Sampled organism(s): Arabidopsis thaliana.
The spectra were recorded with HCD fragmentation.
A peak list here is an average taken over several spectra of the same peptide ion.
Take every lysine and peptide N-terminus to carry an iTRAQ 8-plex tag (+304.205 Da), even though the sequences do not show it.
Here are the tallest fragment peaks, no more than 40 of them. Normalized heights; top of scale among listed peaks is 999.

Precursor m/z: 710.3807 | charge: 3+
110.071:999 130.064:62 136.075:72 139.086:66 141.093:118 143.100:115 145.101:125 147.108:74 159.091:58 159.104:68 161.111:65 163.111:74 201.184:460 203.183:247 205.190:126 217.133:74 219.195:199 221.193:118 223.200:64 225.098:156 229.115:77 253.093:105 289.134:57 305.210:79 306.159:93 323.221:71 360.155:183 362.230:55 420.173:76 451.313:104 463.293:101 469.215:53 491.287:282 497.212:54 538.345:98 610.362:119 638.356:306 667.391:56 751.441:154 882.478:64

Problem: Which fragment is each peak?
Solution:
451.313	y1
538.345	y2
667.391	y3
882.478	y5
491.287	b1
638.356	b2
751.441	b3
463.293	a1
610.362	a2
225.098	internal HS
253.093	internal DH
360.155	internal PFD
497.212	internal PFDH
110.071	imm H
159.091	imm W
305.210	whole tag

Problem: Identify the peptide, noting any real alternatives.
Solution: WFLPFDHSQESK (high, 99%)

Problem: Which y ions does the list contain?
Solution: y1, y2, y3 and y5.

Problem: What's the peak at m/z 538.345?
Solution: The annotation at m/z 538.345 is y2, which stands for the last 2 residues (SK), charge 1+.

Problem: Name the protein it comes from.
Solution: Myrosinase 1 (TGG1, P37702), residues 279 to 290.